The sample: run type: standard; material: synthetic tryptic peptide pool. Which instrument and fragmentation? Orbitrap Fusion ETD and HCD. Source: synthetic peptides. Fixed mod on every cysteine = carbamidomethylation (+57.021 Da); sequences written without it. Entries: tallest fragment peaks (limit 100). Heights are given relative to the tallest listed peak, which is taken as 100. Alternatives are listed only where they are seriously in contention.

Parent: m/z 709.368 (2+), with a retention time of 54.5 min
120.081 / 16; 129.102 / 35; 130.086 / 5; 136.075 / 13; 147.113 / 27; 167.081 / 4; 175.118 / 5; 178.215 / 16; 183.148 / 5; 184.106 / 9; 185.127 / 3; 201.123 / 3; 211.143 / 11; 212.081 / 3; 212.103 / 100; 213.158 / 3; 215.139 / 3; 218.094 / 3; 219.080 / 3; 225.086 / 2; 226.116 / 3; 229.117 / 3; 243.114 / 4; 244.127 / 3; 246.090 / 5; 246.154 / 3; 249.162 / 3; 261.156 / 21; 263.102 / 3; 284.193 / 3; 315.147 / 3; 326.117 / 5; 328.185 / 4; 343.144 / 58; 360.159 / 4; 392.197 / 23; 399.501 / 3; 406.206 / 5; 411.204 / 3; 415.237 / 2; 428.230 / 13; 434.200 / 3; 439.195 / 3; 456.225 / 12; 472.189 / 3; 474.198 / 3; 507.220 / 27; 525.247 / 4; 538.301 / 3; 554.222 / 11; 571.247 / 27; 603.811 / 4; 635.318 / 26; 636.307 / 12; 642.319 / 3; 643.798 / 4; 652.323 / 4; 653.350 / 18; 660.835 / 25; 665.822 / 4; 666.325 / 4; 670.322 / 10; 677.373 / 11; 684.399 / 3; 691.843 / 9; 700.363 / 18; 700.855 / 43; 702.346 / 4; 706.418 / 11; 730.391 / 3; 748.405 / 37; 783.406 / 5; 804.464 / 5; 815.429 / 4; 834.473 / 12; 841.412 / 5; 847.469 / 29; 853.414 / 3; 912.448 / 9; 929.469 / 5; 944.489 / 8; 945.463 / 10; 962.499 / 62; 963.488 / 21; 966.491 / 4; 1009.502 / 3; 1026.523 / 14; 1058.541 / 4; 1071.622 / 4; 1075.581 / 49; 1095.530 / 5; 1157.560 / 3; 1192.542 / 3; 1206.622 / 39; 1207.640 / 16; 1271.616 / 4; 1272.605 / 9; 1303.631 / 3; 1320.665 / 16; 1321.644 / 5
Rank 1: PNMLDVLKDMNK
Confidence in the match: 90%
Also possible: none found
Modifications: none
Chemical formula: C60H104N16O19S2
Monoisotopic mass: 1416.7105 Da
Explained intensity: 77%
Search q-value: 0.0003
Neutral mass: 1416.721 Da
Fragment annotation:
212.103: b2
962.499: y8
343.144: b3
1075.581: y9
700.855: parent-NH3^2
1206.622: y10
748.405: y6
129.102: y1-H2O
847.469: y7
571.247: b5
507.220: y4
147.113: y1
635.318: y5
660.835: y11^2
392.197: y3
261.156: y2
963.488: y8 13C
700.363: parent-H2O^2
1207.640: y10 13C
1320.665: y11
1026.523: b9
428.230: a4
456.225: b4
636.307: b11^2
554.222: b5-NH3
670.322: b6
945.463: y8-NH3
184.106: a2
944.489: y8-H2O
246.090: internal-NM
130.086: y1-NH3
783.406: b7
326.117: b3-NH3
603.811: y10^2
1271.616: b11
328.185: internal-LDV
1058.541: y9-NH3
360.159: internal-MLD
218.094: internal-NM-CO
1303.631: y11-NH3
1009.502: b9-NH3
730.391: y6-H2O
1157.560: b10
315.147: a3
538.301: y9^2
474.198: internal-NMLD
201.123: internal-LD-CO
213.158: internal-VL
229.117: internal-LD
439.195: b4-NH3
244.127: y2-NH3
642.319: a6
415.237: y7-H2O^2